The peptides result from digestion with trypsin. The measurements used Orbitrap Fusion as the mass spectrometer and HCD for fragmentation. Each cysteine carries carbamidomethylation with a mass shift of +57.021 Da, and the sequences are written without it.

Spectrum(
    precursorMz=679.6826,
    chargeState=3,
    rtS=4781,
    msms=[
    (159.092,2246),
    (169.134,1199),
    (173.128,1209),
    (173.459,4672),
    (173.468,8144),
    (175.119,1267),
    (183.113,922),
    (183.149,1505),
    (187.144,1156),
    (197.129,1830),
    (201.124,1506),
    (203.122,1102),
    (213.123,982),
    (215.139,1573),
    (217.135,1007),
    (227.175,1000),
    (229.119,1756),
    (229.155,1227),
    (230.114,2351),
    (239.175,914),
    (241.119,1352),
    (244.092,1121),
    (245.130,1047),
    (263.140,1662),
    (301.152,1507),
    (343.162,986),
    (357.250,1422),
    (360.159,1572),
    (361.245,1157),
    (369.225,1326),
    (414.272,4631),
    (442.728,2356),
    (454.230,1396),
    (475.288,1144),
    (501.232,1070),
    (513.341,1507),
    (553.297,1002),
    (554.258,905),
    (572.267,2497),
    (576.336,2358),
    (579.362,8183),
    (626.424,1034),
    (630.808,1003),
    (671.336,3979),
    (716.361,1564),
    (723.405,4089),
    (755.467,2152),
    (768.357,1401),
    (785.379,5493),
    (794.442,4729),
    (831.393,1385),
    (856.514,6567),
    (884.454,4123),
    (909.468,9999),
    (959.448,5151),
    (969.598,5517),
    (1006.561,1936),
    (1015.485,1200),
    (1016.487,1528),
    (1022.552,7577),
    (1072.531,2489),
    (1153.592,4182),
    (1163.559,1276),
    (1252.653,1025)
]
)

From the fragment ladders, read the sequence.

The precursor at m/z 679.6826, charge 3+, has a neutral mass of 2036.026 Da.

y ions: C-terminus first, starting mass water plus a proton (19.018):
y? 361.245: +342.227 = an unread stretch
y? 475.288: +114.043 = N
y? 576.336: +101.048 = T
y? 723.405: +147.069 = F
y? 794.442: +71.037 = A
y? 909.468: +115.026 = D
y? 1022.552: +113.084 = L/I
y? 1153.592: +131.040 = M
y? 1252.653: +99.061 = V
MH+ minus the last y ion: 784.38 = an unread stretch

b ions, from the N-terminus, starting at a proton (1.007):
b2 230.114: +229.107 = possibly Q + T (order not shown)
b3 301.152: +71.038 = A
b5 501.232: +200.080 = possibly A + E (order not shown)
b6 572.267: +71.035 = A
b7 671.336: +99.069 = V
b8 785.379: +114.043 = N
b9 884.454: +99.075 = V
b10 1015.485: +131.031 = M

Combined: {229.107}A{200.080}AVNVMLDAFTN{342.227}. These steps give only the mass of each gap. Each L may be isoleucine.

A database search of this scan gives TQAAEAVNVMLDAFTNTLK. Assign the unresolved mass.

- TQ: calculated 229.106, observed 229.107
- AE: calculated 200.080, observed 200.080
- TLK: calculated 342.227, observed 342.227
The peptide's calculated mass is 2036.025 Da.

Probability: 99%
Annotation: 909.468 y8, 1022.552 y9, 785.379 b8, 794.442 y7, 1153.592 y10, 884.454 b9, 723.405 y6, 671.336 b7, 572.267 b6, 576.336 y5, 230.114 b2, 360.159 internal MLD, 1016.487 b10 13C, 301.152 b3, 768.357 b8-NH3, 1015.485 b10, 361.245 y3, 475.288 y4, 501.232 b5, 1252.653 y11, 343.162 internal AAEA, 554.258 b6-H2O